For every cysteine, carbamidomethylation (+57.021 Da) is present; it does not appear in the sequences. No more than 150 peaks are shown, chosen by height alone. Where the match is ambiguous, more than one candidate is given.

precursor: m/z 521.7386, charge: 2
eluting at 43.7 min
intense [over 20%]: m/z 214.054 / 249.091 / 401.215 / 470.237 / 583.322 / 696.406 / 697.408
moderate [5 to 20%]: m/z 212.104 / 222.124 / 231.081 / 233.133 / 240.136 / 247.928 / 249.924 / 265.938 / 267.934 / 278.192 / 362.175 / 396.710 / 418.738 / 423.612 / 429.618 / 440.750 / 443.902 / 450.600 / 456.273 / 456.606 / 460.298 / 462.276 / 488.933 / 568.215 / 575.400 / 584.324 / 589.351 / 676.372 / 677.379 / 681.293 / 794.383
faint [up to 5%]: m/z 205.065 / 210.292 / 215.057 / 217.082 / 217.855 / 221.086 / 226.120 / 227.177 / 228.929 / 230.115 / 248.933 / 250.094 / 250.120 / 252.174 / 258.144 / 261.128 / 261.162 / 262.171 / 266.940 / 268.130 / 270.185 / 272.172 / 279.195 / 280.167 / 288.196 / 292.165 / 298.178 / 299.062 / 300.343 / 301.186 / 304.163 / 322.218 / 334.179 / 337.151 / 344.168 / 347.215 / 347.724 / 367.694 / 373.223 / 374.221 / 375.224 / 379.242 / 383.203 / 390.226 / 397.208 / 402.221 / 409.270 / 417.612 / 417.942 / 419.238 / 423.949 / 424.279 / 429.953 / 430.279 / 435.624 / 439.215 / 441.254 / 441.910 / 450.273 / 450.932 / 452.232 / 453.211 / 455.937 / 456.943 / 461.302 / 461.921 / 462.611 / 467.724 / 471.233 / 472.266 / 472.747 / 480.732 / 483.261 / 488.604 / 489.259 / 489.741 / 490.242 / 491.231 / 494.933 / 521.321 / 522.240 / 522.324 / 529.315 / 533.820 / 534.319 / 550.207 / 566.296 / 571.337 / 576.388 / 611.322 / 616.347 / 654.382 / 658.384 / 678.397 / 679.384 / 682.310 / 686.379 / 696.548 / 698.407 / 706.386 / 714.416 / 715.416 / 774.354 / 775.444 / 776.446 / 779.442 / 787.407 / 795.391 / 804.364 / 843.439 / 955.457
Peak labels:
- 304.163: y2
- 401.215: y3
- 568.215: y4
- 681.293: y5
- 794.383: y6
- 249.091: b2
- 362.175: b3
- 383.203: y3-H2O
- 470.237: y4-H3PO4
- 550.207: y4-H2O
- 583.322: y5-H3PO4
- 292.165: y5-H3PO4^2
- 696.406: y6-H3PO4
- 843.439: y7-H3PO4
- 231.081: b2-H2O
- 298.178: b3-CH4SO
- 344.168: b3-H2O
- 334.179: a3
- 472.747: precursor-H3PO4^2
- 489.741: precursor-CH4SO^2
- 227.177: int II
- 233.133: int M(+15.99)I-CO
- 261.128: int M(+15.99)I
- 491.231: int IIS(+79.97)P
- 250.094: b2 13C
- 402.221: y3 13C
- 490.242: precursor-CH4SO^2 13C
- 584.324: y5-H3PO4 13C
- 697.408: y6-H3PO4 13C
- 698.407: y6-H3PO4 13C2
- 795.391: y6 13C
Possible sequences:
- TM(+15.99)IIS(+79.97)PER	0.99
Modified residues: oxidation on M2 and phosphorylation on S5; Calculated monoisotopic mass: 1041.4566 Da; Matched intensity: 44%; Organism: Homo sapiens; Precursor neutral mass: 1041.463 Da; Residues whose order the peaks leave open: T1-M2, E7-R8

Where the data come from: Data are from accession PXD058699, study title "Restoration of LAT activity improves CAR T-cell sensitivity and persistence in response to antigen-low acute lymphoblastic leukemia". The biological material was derived from Homo sapiens. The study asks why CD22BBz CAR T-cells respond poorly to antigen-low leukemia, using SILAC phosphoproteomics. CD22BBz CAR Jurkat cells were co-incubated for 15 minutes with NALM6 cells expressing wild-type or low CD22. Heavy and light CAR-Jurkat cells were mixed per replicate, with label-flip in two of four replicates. Conditions of this sample: strain: Jurkat (CD22BBz CAR clone) co-incubated with NALM6; material: cells; time: 15 min co-incubation; extract: phosphopeptides (TiO2 and Fe-NTA enrichment); fraction: high pH fraction 11. Proteolytic enzyme: trypsin. Spectra were recorded on Q Exactive HF-X using HCD fragmentation.